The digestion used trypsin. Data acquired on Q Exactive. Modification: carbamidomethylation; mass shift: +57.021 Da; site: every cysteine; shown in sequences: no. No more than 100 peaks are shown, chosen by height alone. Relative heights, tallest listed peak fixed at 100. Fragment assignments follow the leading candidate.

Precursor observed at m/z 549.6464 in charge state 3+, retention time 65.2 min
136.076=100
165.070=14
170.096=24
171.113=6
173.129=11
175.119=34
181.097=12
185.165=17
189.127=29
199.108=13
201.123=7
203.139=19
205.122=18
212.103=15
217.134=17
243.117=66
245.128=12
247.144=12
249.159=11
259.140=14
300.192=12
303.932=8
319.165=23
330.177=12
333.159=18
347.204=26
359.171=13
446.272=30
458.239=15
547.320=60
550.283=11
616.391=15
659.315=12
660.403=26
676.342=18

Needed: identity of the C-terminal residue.
Arginine, written R.

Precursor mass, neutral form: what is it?
Evaluating 3 × (m/z − 1.00728) gives 1645.917 Da.

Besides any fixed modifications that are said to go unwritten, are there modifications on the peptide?
No, none to report.

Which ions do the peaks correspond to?
175.119 y1 | 347.204 y3 | 446.272 y4 | 547.320 y5 | 660.403 y6 | 212.103 b2 | 359.171 b3 | 458.239 b4 | 676.342 b6 | 259.140 y2-NH3 | 330.177 y3-NH3 | 659.315 b6-NH3

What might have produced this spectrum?
1. NPFVFAPTLLTVATR (0.99)